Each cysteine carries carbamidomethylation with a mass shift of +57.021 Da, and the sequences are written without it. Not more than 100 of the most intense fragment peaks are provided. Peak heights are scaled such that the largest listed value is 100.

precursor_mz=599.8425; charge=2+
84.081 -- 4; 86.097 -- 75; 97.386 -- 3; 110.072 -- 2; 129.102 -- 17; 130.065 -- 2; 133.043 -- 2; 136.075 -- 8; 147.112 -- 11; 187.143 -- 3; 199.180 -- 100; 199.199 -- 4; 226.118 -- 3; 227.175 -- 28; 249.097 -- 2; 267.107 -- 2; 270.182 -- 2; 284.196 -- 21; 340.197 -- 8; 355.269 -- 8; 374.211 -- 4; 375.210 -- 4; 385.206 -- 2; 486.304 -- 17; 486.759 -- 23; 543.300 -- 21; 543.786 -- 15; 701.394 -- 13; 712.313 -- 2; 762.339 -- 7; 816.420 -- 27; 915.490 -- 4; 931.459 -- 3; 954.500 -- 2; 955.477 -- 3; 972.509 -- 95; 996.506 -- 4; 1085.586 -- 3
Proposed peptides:
  IIGVDTNPNKK: high, 99%
Formula: C52H91N15O17
Calculated mass: 1197.6717 Da
Mass error: -1.1 ppm
Bonds covered: 7 of 10
Source protein: S-(hydroxymethyl)glutathione dehydrogenase (NEZAVI_LOCUS15397, A0A9P0HT88)
Protein positions: 222-232
Observed mass: 1197.670 Da
Order not fixed by the main ion series: T6-N7, P8-K10
Fragment assignments:
| m/z | ion |
|---|---|
| 84.081 | imm. K-NH3 |
| 86.097 | imm. L/I |
| 129.102 | y1-H2O |
| 147.112 | y1 |
| 199.180 | a2 |
| 227.175 | b2 |
| 270.182 | IGV internal |
| 284.196 | b3 |
| 340.197 | PNK internal |
| 385.206 | IGVD internal |
| 486.304 | y4 |
| 486.759 | y9^2 |
| 543.300 | y10^2 |
| 701.394 | y6 |
| 816.420 | y7 |
| 915.490 | y8 |
| 954.500 | y9-H2O |
| 955.477 | y9-NH3 |
| 972.509 | y9 |
| 1085.586 | y10 |

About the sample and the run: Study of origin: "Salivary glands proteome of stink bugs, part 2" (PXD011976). The sample analysed here came from Nezara viridula. Conditions of this sample: material: salivary glands; sex and stage: mature female; extract: soluble protein extract, trypsin digest. Digestion enzyme: trypsin. Measurements were performed with Q Exactive Plus as the instrument.